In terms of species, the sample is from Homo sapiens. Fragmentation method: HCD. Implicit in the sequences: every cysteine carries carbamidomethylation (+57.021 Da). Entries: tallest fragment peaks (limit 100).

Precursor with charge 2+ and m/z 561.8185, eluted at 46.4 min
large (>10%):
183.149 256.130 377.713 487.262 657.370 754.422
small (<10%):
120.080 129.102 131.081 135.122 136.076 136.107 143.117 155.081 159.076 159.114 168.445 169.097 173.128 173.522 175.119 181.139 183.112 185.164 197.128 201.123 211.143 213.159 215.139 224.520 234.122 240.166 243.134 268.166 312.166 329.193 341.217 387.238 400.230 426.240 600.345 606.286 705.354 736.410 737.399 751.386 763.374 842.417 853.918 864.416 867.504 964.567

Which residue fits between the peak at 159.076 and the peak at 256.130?
Peak-to-peak difference 97.054; matches proline (P), residue mass 97.053.

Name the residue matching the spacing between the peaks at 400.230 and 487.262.
Gap: 87.032 | Match: serine (S) | Residue mass: 87.032

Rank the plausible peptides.
SAPLPGLSAPGR (0.99)

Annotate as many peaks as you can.
175.119	y1
329.193	y3
400.230	y4
487.262	y5
600.345	y6
657.370	y7
754.422	y8
377.713	y8^2+
867.504	y9
159.076	b2
256.130	b3
312.166	y3-NH3
736.410	y8-H2O
737.399	y8-NH3
131.081	a2
155.081	int. PG
169.097	int. AP
173.128	int. LS-CO
183.112	int. LS-H2O
183.149	int. PL-CO
201.123	int. LS
211.143	int. PL
268.166	int. LPG

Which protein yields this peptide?
Heat shock protein beta-6 (HSPB6, O14558), residues 16 to 27.

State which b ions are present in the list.
b2 and b3.

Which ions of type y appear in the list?
y1, y3, y4, y5, y6, y7, y8 and y9.